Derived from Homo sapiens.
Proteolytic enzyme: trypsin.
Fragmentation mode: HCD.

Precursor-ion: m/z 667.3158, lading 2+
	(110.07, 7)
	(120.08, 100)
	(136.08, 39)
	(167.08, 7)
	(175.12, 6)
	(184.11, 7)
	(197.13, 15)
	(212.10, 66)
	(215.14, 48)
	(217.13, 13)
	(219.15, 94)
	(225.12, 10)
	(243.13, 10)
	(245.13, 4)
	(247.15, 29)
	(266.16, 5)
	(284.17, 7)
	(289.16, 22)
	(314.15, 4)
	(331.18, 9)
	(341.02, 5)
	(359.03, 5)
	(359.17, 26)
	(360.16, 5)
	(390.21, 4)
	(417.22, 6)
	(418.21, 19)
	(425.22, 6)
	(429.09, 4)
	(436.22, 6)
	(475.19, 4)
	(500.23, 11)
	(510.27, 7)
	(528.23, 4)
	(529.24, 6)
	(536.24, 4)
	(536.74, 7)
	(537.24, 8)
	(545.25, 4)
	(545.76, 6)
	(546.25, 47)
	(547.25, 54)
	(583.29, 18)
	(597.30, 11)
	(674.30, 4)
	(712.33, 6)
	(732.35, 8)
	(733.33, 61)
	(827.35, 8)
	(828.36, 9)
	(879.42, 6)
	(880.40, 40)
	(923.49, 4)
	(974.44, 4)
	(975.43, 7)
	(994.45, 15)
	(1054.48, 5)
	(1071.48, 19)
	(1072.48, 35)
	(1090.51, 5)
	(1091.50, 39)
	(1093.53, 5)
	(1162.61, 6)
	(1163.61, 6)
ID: ELPNFWEQ(deam)NR
Confidence in the match: fairly confident
Modifications: deamidation on Q8; Share of listed intensity explained: 58%; Cleavages seen: 8 of 9; Taxon: Homo sapiens
Fragment ions: 120.08 -> F immonium | 212.10 -> internal PN | 733.33 -> y5 | 547.25 -> y4 | 215.14 -> a2 | 546.25 -> y8^2+ | 880.40 -> y6 | 1091.50 -> y8 | 359.17 -> internal PNF | 289.16 -> y2 | 418.21 -> y3 | 583.29 -> b5-H2O | 994.45 -> y7 | 225.12 -> b2-H2O | 243.13 -> b2 | 537.24 -> y8-H2O^2+ | 184.11 -> internal PN-CO | 436.22 -> b4-H2O | 529.24 -> y4-H2O | 175.12 -> y1 | 545.25 -> internal PNFW | 674.30 -> internal PNFWE